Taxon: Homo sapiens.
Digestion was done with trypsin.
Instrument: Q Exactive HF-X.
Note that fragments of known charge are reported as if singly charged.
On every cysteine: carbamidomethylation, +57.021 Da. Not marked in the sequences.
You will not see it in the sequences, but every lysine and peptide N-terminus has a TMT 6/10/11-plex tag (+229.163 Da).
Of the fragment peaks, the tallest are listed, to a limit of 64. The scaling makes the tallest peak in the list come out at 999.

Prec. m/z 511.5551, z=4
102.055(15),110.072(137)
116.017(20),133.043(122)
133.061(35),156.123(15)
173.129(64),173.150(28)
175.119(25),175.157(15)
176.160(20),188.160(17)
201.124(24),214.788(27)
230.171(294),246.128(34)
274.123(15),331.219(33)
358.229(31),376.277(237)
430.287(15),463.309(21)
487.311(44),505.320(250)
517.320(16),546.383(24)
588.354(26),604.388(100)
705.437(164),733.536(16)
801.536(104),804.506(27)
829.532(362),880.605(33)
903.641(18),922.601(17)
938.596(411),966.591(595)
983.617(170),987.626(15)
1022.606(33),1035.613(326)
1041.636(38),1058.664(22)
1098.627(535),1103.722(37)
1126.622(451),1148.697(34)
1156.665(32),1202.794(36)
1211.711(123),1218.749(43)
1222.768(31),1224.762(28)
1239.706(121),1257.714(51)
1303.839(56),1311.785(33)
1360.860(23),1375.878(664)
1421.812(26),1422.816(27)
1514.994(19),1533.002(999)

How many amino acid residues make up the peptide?
A total of 11 residues.

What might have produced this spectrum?
QNKHCLVTVEK
Conf.: secure

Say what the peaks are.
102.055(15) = E immonium,110.072(137) = H immonium
116.017(20) = unassigned,133.043(122) = C(cam) immonium
133.061(35) = unassigned,156.123(15) = unassigned
173.129(64) = unassigned,173.150(28) = unassigned
175.119(25) = unassigned,175.157(15) = unassigned
176.160(20) = unassigned,188.160(17) = unassigned
201.124(24) = unassigned,214.788(27) = unassigned
230.171(294) = tag ion,246.128(34) = unassigned
274.123(15) = unassigned,331.219(33) = unassigned
358.229(31) = b1,376.277(237) = y1
430.287(15) = unassigned,463.309(21) = unassigned
487.311(44) = y2-18,505.320(250) = y2
517.320(16) = unassigned,546.383(24) = unassigned
588.354(26) = unassigned,604.388(100) = y3
705.437(164) = y4,733.536(16) = unassigned
801.536(104) = a3,804.506(27) = y5
829.532(362) = b3,880.605(33) = unassigned
903.641(18) = unassigned,922.601(17) = unassigned
938.596(411) = a4,966.591(595) = b4
983.617(170) = unassigned,987.626(15) = unassigned
1022.606(33) = unassigned,1035.613(326) = unassigned
1041.636(38) = unassigned,1058.664(22) = unassigned
1098.627(535) = a5,1103.722(37) = unassigned
1126.622(451) = b5,1148.697(34) = unassigned
1156.665(32) = unassigned,1202.794(36) = unassigned
1211.711(123) = a6,1218.749(43) = unassigned
1222.768(31) = unassigned,1224.762(28) = unassigned
1239.706(121) = b6,1257.714(51) = unassigned
1303.839(56) = unassigned,1311.785(33) = unassigned
1360.860(23) = unassigned,1375.878(664) = unassigned
1421.812(26) = b8-18,1422.816(27) = b8-18 M+1
1514.994(19) = unassigned,1533.002(999) = unassigned

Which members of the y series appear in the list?
y1, y2, y3, y4 and y5.